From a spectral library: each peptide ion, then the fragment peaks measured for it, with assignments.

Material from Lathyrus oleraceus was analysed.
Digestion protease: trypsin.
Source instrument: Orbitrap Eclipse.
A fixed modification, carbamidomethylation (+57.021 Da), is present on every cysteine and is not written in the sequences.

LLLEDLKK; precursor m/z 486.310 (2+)
mz 84.08 intensity 61 "imm K-17"
mz 86.10 intensity 648 "imm L/I"
mz 129.10 intensity 220 "y1-18"
mz 130.09 intensity 37 "y1-17"
mz 147.11 intensity 62 "y1"
mz 199.18 intensity 844 "a2"
mz 201.12 intensity 11
mz 215.14 intensity 27 "int LE-28"
mz 227.18 intensity 278 "b2"
mz 242.19 intensity 66 "int LK"
mz 243.13 intensity 44 "int LE"
mz 245.08 intensity 17 "int ED"
mz 257.20 intensity 25 "y2-18"
mz 275.21 intensity 129 "y2"
mz 340.26 intensity 16 "b3"
mz 357.21 intensity 17 "int DLK"
mz 358.16 intensity 242 "int LED"
mz 373.23 intensity 67 "y6^2+"
mz 388.29 intensity 114 "y3"
mz 429.77 intensity 74 "y7^2+"
mz 443.25 intensity 73
mz 471.25 intensity 104 "int LLED"
mz 503.32 intensity 123 "y4"
mz 556.33 intensity 22 "a5"
mz 581.33 intensity 11
mz 584.33 intensity 28 "b5"
mz 599.34 intensity 32
mz 614.35 intensity 46 "y5-18"
mz 617.35 intensity 30
mz 632.36 intensity 271 "y5"
mz 727.43 intensity 36 "y6-18"
mz 745.44 intensity 1000 "y6"
mz 840.52 intensity 12 "y7-18"
mz 858.53 intensity 257 "y7"
How sure: confident, 99%

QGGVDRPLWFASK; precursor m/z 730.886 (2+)
mz 120.08 intensity 172 "imm F"
mz 129.10 intensity 176 "y1-18"
mz 130.09 intensity 97 "y1-17"
mz 147.11 intensity 149 "y1"
mz 159.09 intensity 109 "imm W"
mz 216.13 intensity 107 "y2-18"
mz 234.14 intensity 426 "y2"
mz 305.18 intensity 244 "y3"
mz 452.25 intensity 203 "y4"
mz 496.26 intensity 61 "b9-18^2+"
mz 496.75 intensity 58 "b9-17^2+"
mz 505.26 intensity 89 "b9^2+"
mz 569.79 intensity 92 "b10-18^2+"
mz 578.80 intensity 80 "b10^2+"
mz 605.31 intensity 129 "b11-18^2+"
mz 613.31 intensity 63 "b6"
mz 638.34 intensity 117 "y5"
mz 657.84 intensity 65 "b12^2+"
mz 666.86 intensity 79 "y12^2+"
mz 712.88 intensity 82
mz 713.37 intensity 119
mz 721.88 intensity 733 "prec-18^2+"
mz 722.37 intensity 1000 "prec-17^2+"
mz 806.42 intensity 147 "b8-17"
mz 823.44 intensity 137 "b8"
mz 848.47 intensity 97 "y7"
mz 900.93 intensity 64
mz 981.53 intensity 88 "a9"
mz 992.50 intensity 240 "b9-17"
mz 1004.57 intensity 105 "y8"
mz 1009.52 intensity 254 "b9"
mz 1119.59 intensity 61 "y9"
mz 1128.59 intensity 135 "a10"
mz 1139.56 intensity 104 "b10-17"
mz 1156.59 intensity 193 "b10"
mz 1199.63 intensity 148 "a11"
mz 1210.60 intensity 108 "b11-17"
mz 1227.63 intensity 258 "b11"
mz 1314.66 intensity 90 "b12"
mz 1332.69 intensity 73
How sure: confident, 99%